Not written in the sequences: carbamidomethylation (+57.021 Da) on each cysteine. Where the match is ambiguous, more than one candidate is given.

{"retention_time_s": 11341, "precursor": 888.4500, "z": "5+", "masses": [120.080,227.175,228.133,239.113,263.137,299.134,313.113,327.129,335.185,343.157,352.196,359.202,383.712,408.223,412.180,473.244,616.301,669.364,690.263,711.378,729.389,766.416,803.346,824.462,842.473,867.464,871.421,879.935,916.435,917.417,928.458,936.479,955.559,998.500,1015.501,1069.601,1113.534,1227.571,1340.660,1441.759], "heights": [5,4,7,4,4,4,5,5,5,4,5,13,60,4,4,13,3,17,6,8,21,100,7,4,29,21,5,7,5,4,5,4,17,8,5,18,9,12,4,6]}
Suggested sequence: THLYTLILNPDNSFEILVDQSVVNSGNLLNDMTPPVNPSR at M+1
Match probability: 80%
Also possible: anything else, 20%
Measured neutral mass: 4437.214 Da (M+1 peak)
What each peak is:
120.080  immonium F
227.175  LI internal
228.133  LN internal
239.113  b2
299.134  NPS internal
327.129  NPD internal
335.185  y6++
343.157  VDQ internal
352.196  b3
359.202  y3
383.712  y7++
408.223  PPVN internal
473.244  y4
616.301  b5
669.364  y6
711.378  b6-H2O
729.389  b6
766.416  y7
824.462  b7-H2O
842.473  b7
867.464  y8
871.421  b15-NH3++
879.935  b15++
936.479  b16++
955.559  b8
998.500  y9
1069.601  b9
1113.534  y10
1227.571  y11
1340.660  y12

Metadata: Species of origin: Homo sapiens. Recorded for this sample: run type: fraction series; strain: HEK293; material: cells; dose: 1 mg peptide; fraction: 01. The digest was prepared with trypsin. These are HCD spectra.